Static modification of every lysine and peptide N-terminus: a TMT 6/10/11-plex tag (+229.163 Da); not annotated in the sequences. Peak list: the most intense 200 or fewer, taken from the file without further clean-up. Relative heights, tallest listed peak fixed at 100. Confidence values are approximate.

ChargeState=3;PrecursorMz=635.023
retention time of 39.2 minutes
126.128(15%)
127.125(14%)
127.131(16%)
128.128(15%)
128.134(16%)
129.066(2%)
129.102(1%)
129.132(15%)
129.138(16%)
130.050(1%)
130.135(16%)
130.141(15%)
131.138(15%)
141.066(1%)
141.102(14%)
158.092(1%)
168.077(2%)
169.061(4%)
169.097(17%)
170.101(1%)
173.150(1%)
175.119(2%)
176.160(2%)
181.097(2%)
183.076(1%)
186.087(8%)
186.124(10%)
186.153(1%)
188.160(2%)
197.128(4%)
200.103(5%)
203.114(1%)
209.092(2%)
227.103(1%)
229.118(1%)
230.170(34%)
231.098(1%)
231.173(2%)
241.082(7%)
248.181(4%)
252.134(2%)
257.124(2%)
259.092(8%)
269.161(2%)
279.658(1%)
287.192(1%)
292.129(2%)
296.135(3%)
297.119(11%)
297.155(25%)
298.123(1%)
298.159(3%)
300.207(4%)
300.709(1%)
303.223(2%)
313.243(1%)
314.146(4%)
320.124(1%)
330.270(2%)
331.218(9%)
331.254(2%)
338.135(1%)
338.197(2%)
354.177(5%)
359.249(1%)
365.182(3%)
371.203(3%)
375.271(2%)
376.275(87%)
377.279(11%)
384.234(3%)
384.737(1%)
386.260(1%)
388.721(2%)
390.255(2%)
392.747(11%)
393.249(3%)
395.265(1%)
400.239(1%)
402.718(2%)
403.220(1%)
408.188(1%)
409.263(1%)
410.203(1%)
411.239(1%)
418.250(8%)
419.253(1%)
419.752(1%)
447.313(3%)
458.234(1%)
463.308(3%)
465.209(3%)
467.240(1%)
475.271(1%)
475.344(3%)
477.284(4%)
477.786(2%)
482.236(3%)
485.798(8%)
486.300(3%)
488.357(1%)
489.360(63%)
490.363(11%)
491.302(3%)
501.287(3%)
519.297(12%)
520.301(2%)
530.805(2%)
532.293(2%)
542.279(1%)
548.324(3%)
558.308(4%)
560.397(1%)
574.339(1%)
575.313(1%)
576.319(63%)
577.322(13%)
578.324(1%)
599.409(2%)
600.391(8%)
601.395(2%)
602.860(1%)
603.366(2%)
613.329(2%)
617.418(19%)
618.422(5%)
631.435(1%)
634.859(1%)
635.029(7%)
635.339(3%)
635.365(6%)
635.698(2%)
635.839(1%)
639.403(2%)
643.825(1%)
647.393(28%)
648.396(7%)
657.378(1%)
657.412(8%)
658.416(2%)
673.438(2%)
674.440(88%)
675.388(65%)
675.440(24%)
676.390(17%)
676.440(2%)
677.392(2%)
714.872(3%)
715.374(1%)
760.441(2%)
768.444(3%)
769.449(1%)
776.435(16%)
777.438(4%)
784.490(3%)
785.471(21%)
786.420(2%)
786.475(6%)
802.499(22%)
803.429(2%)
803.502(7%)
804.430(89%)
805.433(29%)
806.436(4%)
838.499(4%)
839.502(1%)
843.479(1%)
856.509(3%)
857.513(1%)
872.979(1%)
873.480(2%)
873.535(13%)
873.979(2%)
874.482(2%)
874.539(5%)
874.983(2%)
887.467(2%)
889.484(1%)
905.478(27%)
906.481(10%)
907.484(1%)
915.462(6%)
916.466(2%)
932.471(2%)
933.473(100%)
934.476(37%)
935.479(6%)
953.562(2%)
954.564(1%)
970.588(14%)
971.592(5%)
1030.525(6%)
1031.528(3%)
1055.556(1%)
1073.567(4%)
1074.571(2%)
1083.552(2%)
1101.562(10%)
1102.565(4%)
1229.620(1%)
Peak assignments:
376.275 → y1 +K
489.360 → y2 +L
617.418 → y3 +Q
674.440 → y4 +G
802.499 → y5 +Q
873.535 → y6 +A
970.588 → y7 +P
485.798 → y7^2+
331.218 → b1 +T
418.250 → b2 +S
519.297 → b3 +T
576.319 → b4 +G
675.388 → b5 +V
804.430 → b6 +E
933.473 → b7 +E
1030.525 → b8 +P
1101.562 → b9 +A
1229.620 → b10 +Q
359.249 → y1-NH3
599.409 → y3-H2O
600.391 → y3-NH3
657.412 → y4-NH3
785.471 → y5-NH3
856.509 → y6-NH3
953.562 → y7-NH3
477.284 → y7-NH3^2+
400.239 → b2-H2O
501.287 → b3-H2O
558.308 → b4-H2O
657.378 → b5-H2O
786.420 → b6-H2O
915.462 → b7-H2O
1083.552 → b9-H2O
303.223 → a1
390.255 → a2
491.302 → a3
548.324 → a4
647.393 → a5
776.435 → a6
905.478 → a7
1073.567 → a9
141.102 → int(PA-CO)
158.092 → int(QG-CO)
169.097 → int(PA)
186.087 → int(QG)
200.103 → int(AQ)
209.092 → int(EP-H2O)
227.103 → int(EP)
229.118 → int(VE)
231.098 → int(EE-CO)
241.082 → int(EE-H2O)
257.124 → int(AQG)
259.092 → int(EE)
297.155 → int(PAQ)
314.146 → int(QGQ)
354.177 → int(PAQG)
482.236 → int(PAQGQ)
230.170 → tag ion
126.128 → tag reporter
127.125 → tag reporter
127.131 → tag reporter
128.128 → tag reporter
128.134 → tag reporter
129.132 → tag reporter
129.138 → tag reporter
130.135 → tag reporter
130.141 → tag reporter
131.138 → tag reporter
170.101 → int(PA) 13C
231.173 → tag ion 13C
298.159 → int(PAQ) 13C
377.279 → y1 13C
419.253 → b2 13C
477.786 → y7-NH3^2+ 13C
486.300 → y7^2+ 13C
490.363 → y2 13C
520.301 → b3 13C
577.322 → b4 13C
578.324 → b4 13C2
601.395 → y3-NH3 13C
618.422 → y3 13C
648.396 → a5 13C
658.416 → y4-NH3 13C
675.440 → y4 13C
676.390 → b5 13C
676.440 → y4 13C2
677.392 → b5 13C2
777.438 → a6 13C
786.475 → y5-NH3 13C
803.502 → y5 13C
805.433 → b6 13C
806.436 → b6 13C2
857.513 → y6-NH3 13C
874.539 → y6 13C
906.481 → a7 13C
907.484 → a7 13C2
916.466 → b7-H2O 13C
934.476 → b7 13C
935.479 → b7 13C2
954.564 → y7-NH3 13C
971.592 → y7 13C
1031.528 → b8 13C
1074.571 → a9 13C
1102.565 → b9 13C
Top candidate: TSTGVEEPAQGQLK, very strong, 99%
Monoisotopic mass: 1902.0464 Da; Explained intensity: 87%; Cleavages seen: 13 of 13; Organism: Drosophila melanogaster; Measured neutral mass: 1902.047 Da; Residues whose order the peaks leave open: none

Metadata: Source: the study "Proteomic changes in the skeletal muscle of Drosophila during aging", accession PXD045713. In terms of species, the sample is from Drosophila melanogaster. Sample details: run type: fraction series; strain: w1118; material: thorax (skeletal muscle), male; mixed conditions: age 1 week and 8 weeks; fraction: 7. Protease used: trypsin. Instrument = Orbitrap Fusion; fragmentation = HCD.